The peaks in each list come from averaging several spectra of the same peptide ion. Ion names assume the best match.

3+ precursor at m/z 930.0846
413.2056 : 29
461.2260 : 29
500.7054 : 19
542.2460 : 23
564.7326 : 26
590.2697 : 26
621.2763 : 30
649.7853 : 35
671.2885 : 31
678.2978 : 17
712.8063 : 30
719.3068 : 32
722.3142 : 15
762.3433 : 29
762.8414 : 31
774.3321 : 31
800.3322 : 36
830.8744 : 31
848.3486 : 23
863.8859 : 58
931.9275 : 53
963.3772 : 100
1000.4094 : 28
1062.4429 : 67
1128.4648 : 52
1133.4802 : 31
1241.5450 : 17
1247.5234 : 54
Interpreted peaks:
y4 461.2260
y5 590.2697
y6 719.3068
y7 848.3486
y8 963.3772
y9 1062.4429
y10 1133.4802
y11 1247.5234
y15^2 774.3321
y16^2 830.8744
b6 413.2056
b7 542.2460
b8 671.2885
b9 800.3322
b11 1000.4094
b12 1128.4648
b13 1241.5450
Peptide candidates:
- AAAAGAEEEEAQLGGSVNAVDEEEAENK, 99%
Modifications: none
Elemental formula: C112H178N32O51
Calculated mass: 2787.2319 Da
Share of listed intensity explained: 65%
Residues whose order the peaks leave open: A1-A6, E10-A11, G14-V17, A25-K28

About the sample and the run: Source organism: Zea mays. Fragmented by CID.